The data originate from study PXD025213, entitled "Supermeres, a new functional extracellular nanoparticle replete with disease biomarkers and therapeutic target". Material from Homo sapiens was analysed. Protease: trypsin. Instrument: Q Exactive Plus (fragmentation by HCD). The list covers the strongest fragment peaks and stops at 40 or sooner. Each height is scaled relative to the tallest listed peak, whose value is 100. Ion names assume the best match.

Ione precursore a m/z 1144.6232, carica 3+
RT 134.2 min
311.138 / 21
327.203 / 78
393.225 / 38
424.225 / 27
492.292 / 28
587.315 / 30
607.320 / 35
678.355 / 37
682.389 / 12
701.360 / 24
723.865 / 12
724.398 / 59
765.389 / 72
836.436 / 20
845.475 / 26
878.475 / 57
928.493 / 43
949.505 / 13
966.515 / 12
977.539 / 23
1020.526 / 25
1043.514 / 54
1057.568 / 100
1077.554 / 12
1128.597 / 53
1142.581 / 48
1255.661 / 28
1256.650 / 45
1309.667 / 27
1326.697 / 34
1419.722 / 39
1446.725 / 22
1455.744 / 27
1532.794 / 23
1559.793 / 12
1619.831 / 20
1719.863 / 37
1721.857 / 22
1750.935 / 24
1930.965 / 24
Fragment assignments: 845.475 [y(8)], 1057.568 [y(10) +PD], 1128.597 [y(11) +A], 1256.650 [y(12) +Q], 1419.722 [y(13) +Y], 1532.794 [y(14) +I], 724.398 [b(7)], 1446.725 [b(13)], 1559.793 [b(14) +I], 701.360 [y(13)-H2O^2], 836.436 [y(16)-NH3^2], 928.493 [y(18)-NH3^2], 327.203 [VIN internal]
Match: QSPAQVIPLADYYIIAGVIYQAPDLGSVINSR
Probability: 90%
Alternative assignments: nothing close
Error: +9.9 ppm | Share of listed intensity explained: 40% | Protein's organism: Homo sapiens | Order not fixed by the main ion series: Q1-I7, P8-Y13, I15-V18, P23-D24, L25-R32